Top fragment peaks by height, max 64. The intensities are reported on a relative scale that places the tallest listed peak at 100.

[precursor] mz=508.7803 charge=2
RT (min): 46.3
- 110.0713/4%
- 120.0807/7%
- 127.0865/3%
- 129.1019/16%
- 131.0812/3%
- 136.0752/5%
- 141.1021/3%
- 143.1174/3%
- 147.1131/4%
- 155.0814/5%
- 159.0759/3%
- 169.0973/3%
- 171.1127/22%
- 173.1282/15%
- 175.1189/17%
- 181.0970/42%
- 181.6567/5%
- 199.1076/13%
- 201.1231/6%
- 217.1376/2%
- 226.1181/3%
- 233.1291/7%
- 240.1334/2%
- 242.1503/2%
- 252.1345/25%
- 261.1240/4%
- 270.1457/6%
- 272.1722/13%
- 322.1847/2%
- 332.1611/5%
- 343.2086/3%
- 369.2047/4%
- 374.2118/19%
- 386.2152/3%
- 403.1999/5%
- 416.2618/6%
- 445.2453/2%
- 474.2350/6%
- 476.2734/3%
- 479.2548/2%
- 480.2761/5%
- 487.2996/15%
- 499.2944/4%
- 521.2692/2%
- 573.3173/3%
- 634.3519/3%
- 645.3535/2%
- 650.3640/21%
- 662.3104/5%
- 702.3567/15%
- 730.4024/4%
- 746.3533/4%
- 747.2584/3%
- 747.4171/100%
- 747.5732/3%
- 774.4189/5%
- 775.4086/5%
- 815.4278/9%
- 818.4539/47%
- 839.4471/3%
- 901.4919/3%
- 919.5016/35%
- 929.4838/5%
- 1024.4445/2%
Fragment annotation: 175.1189 y1 +R | 416.2618 y4 +AAV | 487.2996 y5 +A | 650.3640 y6 +Y | 747.4171 y7 +P | 374.2118 y7(2+) | 818.4539 y8 +A | 919.5016 y9 +T | 199.1076 b2 +PT | 270.1457 b3 +A | 901.4919 y9-H2O | 181.0970 b2-H2O | 252.1345 b3-H2O | 171.1127 a2 | 242.1503 a3 | 141.1021 int(AP-CO) | 169.0973 int(AP) | 233.1291 int(PY-CO) | 261.1240 int(PY) | 332.1611 int(APY) | 403.1999 int(APYA) | 474.2350 int(PYAAA) | 136.0752 immonium Y
Best candidate: PTAPYAAAVR, 99%
Modifications: none | Molecular formula: C46H73N13O13 | Theoretical neutral mass: 1015.5451 Da | Error: +1.0 ppm | Taxon: Mycobacterium tuberculosis | Observed mass: 1015.546 Da | Order not fixed by the main ion series: A7-V9

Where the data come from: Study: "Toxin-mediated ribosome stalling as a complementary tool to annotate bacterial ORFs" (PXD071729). The biological material was derived from Mycobacterium tuberculosis H37Rv. Proteolytic enzyme: trypsin. For these measurements the instrument was Orbitrap Eclipse.